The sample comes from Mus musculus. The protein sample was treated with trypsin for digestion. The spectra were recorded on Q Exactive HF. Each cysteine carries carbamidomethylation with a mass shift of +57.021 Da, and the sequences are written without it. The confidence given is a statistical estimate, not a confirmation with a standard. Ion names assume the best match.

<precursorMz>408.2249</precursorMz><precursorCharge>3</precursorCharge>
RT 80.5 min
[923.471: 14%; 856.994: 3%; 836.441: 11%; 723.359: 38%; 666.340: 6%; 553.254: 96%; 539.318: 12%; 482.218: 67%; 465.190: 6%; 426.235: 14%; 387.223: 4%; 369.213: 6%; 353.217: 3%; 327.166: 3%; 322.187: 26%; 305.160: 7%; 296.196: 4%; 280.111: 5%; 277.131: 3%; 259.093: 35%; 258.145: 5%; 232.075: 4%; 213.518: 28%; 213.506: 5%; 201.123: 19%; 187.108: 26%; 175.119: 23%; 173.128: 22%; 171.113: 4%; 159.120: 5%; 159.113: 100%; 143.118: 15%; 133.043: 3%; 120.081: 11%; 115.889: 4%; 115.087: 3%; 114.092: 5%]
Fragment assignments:
* 175.119 = y1
* 322.187 = y2
* 482.218 = y3
* 553.254 = y4
* 277.131 = y4++
* 666.340 = y5
* 723.359 = y6
* 836.441 = y7
* 923.471 = y8
* 187.108 = b2
* 387.223 = b4
* 305.160 = y2-NH3
* 465.190 = y3-NH3
* 369.213 = b4-H2O
* 539.318 = b6-H2O
* 159.113 = a2
* 143.118 = int. LG-CO
* 171.113 = int. LG
* 173.128 = int. LS-CO
* 201.123 = int. LS
* 232.075 = int. AC
* 258.145 = int. SLG
* 120.081 = imm F
* 133.043 = imm C(cam)
Proposed peptides:
  SVLSLGLACFR, almost certain, 99%
Modifications: only the fixed ones; Formula: C54H91N15O15S; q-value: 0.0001; Protein match: Target of EGR1 protein 1 (Toe1, Q9D2E2); Species: Mus musculus; Precursor neutral mass: 1221.653 Da; Residues whose order the peaks leave open: S1-V2